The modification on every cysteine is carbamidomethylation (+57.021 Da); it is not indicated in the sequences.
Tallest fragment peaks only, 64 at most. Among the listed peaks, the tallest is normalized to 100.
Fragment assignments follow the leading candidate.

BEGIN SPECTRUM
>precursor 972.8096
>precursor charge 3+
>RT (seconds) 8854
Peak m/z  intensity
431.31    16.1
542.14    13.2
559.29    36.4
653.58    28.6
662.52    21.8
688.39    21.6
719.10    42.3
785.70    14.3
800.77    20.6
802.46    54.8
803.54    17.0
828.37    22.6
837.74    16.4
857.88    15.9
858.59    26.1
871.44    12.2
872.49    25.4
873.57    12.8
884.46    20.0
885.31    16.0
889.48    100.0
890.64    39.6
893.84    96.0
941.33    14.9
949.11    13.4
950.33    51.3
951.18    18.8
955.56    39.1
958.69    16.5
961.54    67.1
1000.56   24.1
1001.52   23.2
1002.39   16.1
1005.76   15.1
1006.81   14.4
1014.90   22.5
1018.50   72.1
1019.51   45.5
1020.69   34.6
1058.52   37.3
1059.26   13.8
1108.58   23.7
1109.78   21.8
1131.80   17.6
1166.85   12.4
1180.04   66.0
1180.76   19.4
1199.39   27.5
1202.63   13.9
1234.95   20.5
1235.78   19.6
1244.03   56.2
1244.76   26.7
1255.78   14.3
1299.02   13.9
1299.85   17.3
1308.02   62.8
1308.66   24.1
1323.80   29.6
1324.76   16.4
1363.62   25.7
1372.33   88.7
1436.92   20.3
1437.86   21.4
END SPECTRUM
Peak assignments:
mz,ion
431.31,y(3)+ +QQR
559.29,y(4)+ +Q
688.39,y(5)+ +E
802.46,y(6)+ +N
889.48,y(7)+ +S
1018.50,y(8)+ +E
1202.63,y(10)+ +AL
1108.58,b(10)+
1323.80,b(12)+ +SQ
662.52,b(12)++
1436.92,b(13)+ +L
719.10,b(13)++
800.77,b(14)++ +Y
893.84,b(16)++ +DA
950.33,b(17)++ +L
1014.90,b(18)++ +E
1058.52,b(19)++ +S
1180.04,b(21)++ +NE
1244.03,b(22)++ +Q
1308.02,b(23)++ +Q
871.44,y(7)-H2O+
653.58,b(12)-H2O++
884.46,b(16)-H2O++
803.54,y(6)+ isotope
890.64,y(7)+ isotope
1019.51,y(8)+ isotope
1324.76,b(12)+ isotope
1437.86,b(13)+ isotope
Match: MIVEQVAHTVSQLYDALESNEQQQR, 99%
Mods: none | Calculated mass: 2915.4083 Da | Precursor mass error: -0.5 ppm | Intensity explained: 56% | Bond coverage: 13 of 24 | Protein match: Uncharacterized protein (NWMN_1663, A0A0H3K928) | Residues: 472-496 | Species: Staphylococcus aureus

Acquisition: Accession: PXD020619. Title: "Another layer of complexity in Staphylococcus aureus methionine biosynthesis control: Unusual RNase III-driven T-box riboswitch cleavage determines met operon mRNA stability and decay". Derived from Staphylococcus aureus subsp. aureus str. Newman. Sample details: strain: Newman; material: cells; medium: chemically defined medium without methionine; treatment: methionine addition after methionine deprivation; dose: 10 mM methionine; time: 240 min after methionine addition; method: Orbitrap Elite, label-free. Protease: trypsin. Precursors were fragmented using CID. MS2 resolution: low (0.5 m/z tolerance).